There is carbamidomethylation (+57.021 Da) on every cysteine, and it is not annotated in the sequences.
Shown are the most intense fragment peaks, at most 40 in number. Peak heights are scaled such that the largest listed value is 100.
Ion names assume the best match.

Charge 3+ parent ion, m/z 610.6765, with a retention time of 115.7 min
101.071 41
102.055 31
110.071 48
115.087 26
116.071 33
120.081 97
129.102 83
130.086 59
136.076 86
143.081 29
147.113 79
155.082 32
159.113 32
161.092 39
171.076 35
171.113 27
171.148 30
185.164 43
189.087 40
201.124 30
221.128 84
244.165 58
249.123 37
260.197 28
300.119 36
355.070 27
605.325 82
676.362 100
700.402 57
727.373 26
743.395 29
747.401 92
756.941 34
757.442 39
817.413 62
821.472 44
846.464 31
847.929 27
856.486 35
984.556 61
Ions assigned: 147.11 is y1, 260.20 is y2, 605.33 is y6, 676.36 is y7, 747.40 is y8, 846.46 is y9, 700.40 is y14^2+, 756.94 is y15^2+, 821.47 is y16^2+, 189.09 is b2, 743.40 is b7, 856.49 is b8, 984.56 is b9, 129.10 is y1-H2O, 130.09 is y1-NH3, 171.08 is b2-H2O, 300.12 is b3-H2O, 161.09 is a2, 115.09 is int. AA-CO, 143.08 is int. AA, 171.11 is int. IG, 101.07 is immonium Q, 102.06 is immonium E, 757.44 is y15^2+ 13C
Proposed sequence: STEIGRVIQVAAGSSNLK (confidence 99%)
Calculated monoisotopic mass: 1829.0007 Da
Intensity explained: 61%
Protein: Aldehyde dehydrogenase, mitochondrial (ALDH2, P05091)
Position in protein: 263-280
Order taken from the database: S1-T2, G5-V7, G13-N16

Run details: The origin of the sample is Homo sapiens. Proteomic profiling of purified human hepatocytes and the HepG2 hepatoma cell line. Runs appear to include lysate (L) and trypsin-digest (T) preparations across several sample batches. Sample conditions: method: Q Exactive, LC-MS/MS. Fragmented by HCD.